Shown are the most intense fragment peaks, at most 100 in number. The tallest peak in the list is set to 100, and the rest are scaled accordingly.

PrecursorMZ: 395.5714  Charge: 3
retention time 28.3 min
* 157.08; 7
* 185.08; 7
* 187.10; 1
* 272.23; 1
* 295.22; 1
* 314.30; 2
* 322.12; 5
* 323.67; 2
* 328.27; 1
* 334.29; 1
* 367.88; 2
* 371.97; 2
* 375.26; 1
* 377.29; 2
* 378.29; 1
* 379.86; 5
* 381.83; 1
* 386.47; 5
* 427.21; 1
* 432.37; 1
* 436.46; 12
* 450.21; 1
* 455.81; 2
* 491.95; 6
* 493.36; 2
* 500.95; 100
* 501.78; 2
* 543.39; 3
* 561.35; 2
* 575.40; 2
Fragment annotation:
185.08  b2
379.86  y7^2
436.46  y8^2
491.95  y9-H2O^2
500.95  y9^2
543.39  y5
Likeliest peptide: AIELSKPGTLR, probability 90%
Elemental formula: C52H93N15O16 | Calculated mass: 1183.6925 Da | Precursor neutral mass: 1183.692 Da | Order not fixed by the main ion series: A1-I2, S5-K6, P7-R11

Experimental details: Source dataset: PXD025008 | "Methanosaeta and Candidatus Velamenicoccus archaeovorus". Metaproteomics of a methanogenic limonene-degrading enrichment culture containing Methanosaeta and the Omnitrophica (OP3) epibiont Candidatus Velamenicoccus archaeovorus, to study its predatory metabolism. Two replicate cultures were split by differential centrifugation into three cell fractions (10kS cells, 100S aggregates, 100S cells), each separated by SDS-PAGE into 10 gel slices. Conditions of this sample: run type: fraction series; organism: Methanosaeta and Candidatus Velamenicoccus archaeovorus (enrichment culture); material: cells; medium: methanogenic medium with limonene as carbon source; extract: 10 000 S pellet (10kS cells); fraction: gel slice 02. Protein cleavage by trypsin. MS instrument: LTQ Orbitrap Velos | fragmentation: CID. Fragments were measured at unit resolution, so match them within 0.5 m/z.